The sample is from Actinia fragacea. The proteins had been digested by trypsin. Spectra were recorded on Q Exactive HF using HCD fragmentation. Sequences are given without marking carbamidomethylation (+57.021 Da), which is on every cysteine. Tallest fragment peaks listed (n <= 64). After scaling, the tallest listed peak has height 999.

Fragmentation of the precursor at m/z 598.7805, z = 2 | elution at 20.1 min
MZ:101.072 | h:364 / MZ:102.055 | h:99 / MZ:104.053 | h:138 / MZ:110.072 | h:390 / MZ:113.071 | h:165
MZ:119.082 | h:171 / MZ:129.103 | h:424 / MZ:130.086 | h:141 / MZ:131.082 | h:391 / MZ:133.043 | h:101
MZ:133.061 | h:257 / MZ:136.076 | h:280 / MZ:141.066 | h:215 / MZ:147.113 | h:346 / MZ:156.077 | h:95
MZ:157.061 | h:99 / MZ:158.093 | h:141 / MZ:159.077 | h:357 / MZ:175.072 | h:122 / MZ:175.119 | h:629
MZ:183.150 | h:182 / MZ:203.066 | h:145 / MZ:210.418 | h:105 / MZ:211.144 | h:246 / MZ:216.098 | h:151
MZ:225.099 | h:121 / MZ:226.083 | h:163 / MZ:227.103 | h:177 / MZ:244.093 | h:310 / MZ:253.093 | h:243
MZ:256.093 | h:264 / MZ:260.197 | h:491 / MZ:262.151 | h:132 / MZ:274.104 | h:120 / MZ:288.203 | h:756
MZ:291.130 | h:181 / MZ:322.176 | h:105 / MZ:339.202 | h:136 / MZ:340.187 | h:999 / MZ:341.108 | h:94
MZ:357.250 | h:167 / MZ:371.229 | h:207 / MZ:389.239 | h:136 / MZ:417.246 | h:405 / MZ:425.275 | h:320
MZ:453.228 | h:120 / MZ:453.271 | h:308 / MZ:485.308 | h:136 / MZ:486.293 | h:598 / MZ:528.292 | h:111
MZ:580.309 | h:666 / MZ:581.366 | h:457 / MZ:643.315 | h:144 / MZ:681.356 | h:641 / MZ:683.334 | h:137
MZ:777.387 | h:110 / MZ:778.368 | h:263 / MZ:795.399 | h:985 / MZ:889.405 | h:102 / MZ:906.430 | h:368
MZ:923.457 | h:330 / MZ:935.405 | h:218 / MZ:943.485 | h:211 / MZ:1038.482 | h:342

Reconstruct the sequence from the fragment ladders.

For precursor m/z 598.7805 and charge 2+: neutral mass 1195.546 Da.

y series read C-terminus first; origin at water plus a proton (19.018):
y1 175.119: +156.101 = R
y2 288.203: +113.084 = L/I
y3 417.246: +129.043 = E
y4 580.309: +163.063 = Y
y5 681.356: +101.047 = T
y6 795.399: +114.043 = N
y7 923.457: +128.058 = Q
y8 1038.482: +115.025 = D
Going from the last y ion to the whole peptide (MH+): 158.07 = perhaps A + S, or G + T (order unknown)

b ions, from the N-terminus, starting at a proton (1.007):
b2 159.077: +158.070 = perhaps A + S, or G + T (order unknown)
b3 274.104: +115.027 = D

Putting the steps together: {158.070}DQNTYELR. This is not a full sequence. L = Leu or Ile.

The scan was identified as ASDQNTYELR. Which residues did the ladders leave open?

158.070 Da is AS, whose residues add up to 158.069.
The peptide's calculated mass is 1195.547 Da.

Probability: 99%
Assignments:
101.07 imm. Q
102.06 imm. E
131.08 a2
136.08 imm. Y
141.07 b2-H2O
158.09 y1-NH3
159.08 b2
175.07 int(SD-CO)
175.12 y1
203.07 int(SD)
216.10 int(NT)
244.09 int(DQ)
256.09 b3-H2O
274.10 b3
288.20 y2
417.25 y3
453.23 y7-H2O++
580.31 y4
681.36 y5
777.39 y6-H2O
778.37 y6-NH3
795.40 y6
906.43 y7-NH3
923.46 y7
1038.48 y8